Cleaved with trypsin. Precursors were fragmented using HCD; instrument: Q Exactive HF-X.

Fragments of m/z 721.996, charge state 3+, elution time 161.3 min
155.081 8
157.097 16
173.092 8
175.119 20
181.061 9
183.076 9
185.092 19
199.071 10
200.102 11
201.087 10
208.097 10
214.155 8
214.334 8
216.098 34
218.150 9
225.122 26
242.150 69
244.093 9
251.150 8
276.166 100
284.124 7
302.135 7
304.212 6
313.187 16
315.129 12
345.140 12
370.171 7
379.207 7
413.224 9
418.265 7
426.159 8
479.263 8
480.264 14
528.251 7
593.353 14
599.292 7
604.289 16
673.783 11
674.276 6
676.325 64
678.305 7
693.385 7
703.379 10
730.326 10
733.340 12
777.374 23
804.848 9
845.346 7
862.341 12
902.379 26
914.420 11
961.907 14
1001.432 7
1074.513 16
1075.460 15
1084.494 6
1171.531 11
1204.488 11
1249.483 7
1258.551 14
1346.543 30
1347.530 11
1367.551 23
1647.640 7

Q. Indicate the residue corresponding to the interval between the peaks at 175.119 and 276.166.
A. Peak-to-peak difference 101.047; matches threonine (T), residue mass 101.048.

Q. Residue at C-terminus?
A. It is arginine (R).

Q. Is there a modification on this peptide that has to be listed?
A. Yes, record carboxymethylation on C11.

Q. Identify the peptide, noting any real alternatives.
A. LQAQDAGIYEC[+58.0055]HTPSTDTR
Match probability: 0.90

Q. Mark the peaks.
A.
175.12: y1
276.17: y2
676.33: y6
777.37: y7
1204.49: y10
1367.55: y11
804.85: y14(2+)
961.91: y17(2+)
242.15: b2
313.19: b3
225.12: b2-NH3
214.16: a2
157.10: internal PS-CO
185.09: internal PS
200.10: internal QA
216.10: internal QD-CO
244.09: internal QD
315.13: internal AQD

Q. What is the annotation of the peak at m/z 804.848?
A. The ion observed at m/z 804.848 is y14(2+). It represents the last 14 residues (AGIYECHTPSTDTR), charge 2+.

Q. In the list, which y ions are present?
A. y1, y2, y6, y7, y10, y11, y14 and y17.

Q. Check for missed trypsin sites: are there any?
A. There are none.

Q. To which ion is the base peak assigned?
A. The ion y2 accounts for m/z 276.166: the last 2 residues (TR), charge 1+.